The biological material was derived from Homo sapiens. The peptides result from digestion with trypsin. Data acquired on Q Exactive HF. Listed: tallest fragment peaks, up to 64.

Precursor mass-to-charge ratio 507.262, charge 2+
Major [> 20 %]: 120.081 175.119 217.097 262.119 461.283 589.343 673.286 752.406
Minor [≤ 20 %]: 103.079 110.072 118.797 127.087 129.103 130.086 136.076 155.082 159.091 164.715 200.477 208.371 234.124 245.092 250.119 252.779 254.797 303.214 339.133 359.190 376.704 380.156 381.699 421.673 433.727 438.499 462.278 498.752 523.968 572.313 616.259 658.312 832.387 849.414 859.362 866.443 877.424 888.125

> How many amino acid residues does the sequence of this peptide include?
The peptide is 8 residues long.

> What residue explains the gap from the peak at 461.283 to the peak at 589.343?
gap=128.060; residue=glutamine (Q); residue mass=128.059

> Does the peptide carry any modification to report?
No, there is none to report.

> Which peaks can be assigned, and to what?
Imm-F at 120.08 | y6 at 752.41 | y4 at 461.28 | b2 at 262.12 | y5 at 589.34 | y1 at 175.12 | Imm-Y at 136.08 | y7 at 866.44 | b2-NH3 at 245.09 | y7-NH3 at 849.41 | y6^2+ at 376.70 | y7^2+ at 433.73 | y5-NH3 at 572.31 | prec-NH3^2+ at 498.75 | y2 at 303.21 | a2 at 234.12

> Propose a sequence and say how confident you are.
FNYQGTKR
Confidence: near certain, 99%

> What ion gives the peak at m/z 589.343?
m/z 589.343 is due to y5, that is, the last 5 residues (QGTKR), charge 1+.